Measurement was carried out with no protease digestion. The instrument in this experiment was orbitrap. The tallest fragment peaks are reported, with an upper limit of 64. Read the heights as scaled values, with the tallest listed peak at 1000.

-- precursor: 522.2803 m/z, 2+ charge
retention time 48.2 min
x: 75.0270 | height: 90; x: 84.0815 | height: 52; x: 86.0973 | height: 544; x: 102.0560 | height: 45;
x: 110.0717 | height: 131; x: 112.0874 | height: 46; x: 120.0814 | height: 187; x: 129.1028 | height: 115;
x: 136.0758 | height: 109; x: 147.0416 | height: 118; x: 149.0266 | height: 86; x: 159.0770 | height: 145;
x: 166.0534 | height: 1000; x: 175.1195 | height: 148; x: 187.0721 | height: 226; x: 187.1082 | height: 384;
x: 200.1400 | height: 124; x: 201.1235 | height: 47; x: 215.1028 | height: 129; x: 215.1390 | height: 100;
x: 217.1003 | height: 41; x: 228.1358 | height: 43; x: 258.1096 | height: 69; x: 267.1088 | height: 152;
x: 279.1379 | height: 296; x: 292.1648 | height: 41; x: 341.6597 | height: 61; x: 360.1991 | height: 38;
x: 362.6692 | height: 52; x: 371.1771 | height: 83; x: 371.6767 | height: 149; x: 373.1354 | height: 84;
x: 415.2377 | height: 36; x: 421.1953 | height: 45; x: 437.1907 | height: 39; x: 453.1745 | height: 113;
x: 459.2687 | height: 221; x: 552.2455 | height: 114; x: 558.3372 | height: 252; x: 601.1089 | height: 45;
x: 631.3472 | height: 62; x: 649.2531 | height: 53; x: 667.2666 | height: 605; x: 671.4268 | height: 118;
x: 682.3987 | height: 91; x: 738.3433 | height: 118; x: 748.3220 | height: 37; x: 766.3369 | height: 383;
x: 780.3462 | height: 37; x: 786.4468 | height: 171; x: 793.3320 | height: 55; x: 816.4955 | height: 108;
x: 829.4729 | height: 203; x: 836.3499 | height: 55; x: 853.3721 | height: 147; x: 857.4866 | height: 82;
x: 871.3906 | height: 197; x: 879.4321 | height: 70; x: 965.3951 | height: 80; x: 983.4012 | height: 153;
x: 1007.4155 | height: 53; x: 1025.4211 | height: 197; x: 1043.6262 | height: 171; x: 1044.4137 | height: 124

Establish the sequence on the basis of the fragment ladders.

Charge 2+ and m/z 522.2803 put the neutral mass of the precursor at 1042.546 Da.

Stepping through the y ions from the C-terminus, beginning from water plus a proton (19.018):
y1 175.1195: +156.1017 = R
y3 360.1991: +185.0796 = perhaps A + N, or G + Q (order unknown)
y4 459.2687: +99.0696 = V
y5 558.3372: +99.0685 = V
y6 671.4268: +113.0896 = L/I
y7 786.4468: +115.0200 = D
y8 857.4866: +71.0398 = A
From the final y ion to the full peptide (MH+): 186.07 = perhaps W, or A + D, or E + G (order unknown)

b-ion ladder, read starting at the N-terminus, from a single proton (1.007):
b ion 187.0721: +186.0648 = perhaps W, or A + D, or E + G (order unknown)
b ion 258.1096: +71.0375 = A
b ion 373.1354: +115.0258 = D

Sequence with mass gaps: (186.0648 Da)ADLVV(185.0796 Da)R. Each L may be isoleucine.

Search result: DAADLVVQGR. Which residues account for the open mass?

186.0648 Da is DA, whose residues add up to 186.064.
185.0796 Da is QG, whose residues add up to 185.080.
Calculated mass 1042.541 Da; observed 1042.546 Da.

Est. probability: 99%
Labelled peaks: 86.0973 is Imm-L/I | 112.0874 is Imm-R-NH3 | 159.0770 is a(2) | 175.1195 is y(1) | 187.0721 is b(2) | 258.1096 is b(3) | 360.1991 is y(3) | 373.1354 is b(4) | 459.2687 is y(4) | 558.3372 is y(5) | 671.4268 is y(6) | 786.4468 is y(7) | 857.4866 is y(8)